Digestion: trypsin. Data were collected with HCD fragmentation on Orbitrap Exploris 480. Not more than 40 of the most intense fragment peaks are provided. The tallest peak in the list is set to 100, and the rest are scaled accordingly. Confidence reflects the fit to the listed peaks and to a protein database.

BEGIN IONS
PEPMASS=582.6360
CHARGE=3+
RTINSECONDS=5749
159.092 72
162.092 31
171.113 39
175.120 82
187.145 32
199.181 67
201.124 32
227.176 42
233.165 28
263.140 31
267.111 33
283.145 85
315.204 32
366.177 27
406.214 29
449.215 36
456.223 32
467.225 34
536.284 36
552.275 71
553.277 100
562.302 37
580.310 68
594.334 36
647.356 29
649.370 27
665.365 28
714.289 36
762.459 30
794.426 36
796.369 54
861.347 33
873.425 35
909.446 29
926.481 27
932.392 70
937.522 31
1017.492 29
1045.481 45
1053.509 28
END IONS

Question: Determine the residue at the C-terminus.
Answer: Lysine, i.e. K.

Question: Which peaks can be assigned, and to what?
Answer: 267.11 [b2]; 366.18 [b3]; 406.21 [y3]; 449.22 [b4-H2O]; 467.23 [b4]; 553.28 [y4]; 562.30 [b5-H2O]; 580.31 [b5]; 796.37 [y6]; 909.45 [y7]; 1053.51 [y9]

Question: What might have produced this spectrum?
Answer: HEVTILSGLNEFC(cam)VK
Estimated confidence: very strong, 99%

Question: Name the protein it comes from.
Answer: Ubiquitin-conjugating enzyme E2 H (A0A8R2AMB8), residues 23 to 37.

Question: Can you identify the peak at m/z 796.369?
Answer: m/z 796.369 is assigned as y6, that is, the last 6 residues (NEFCVK), charge 1+.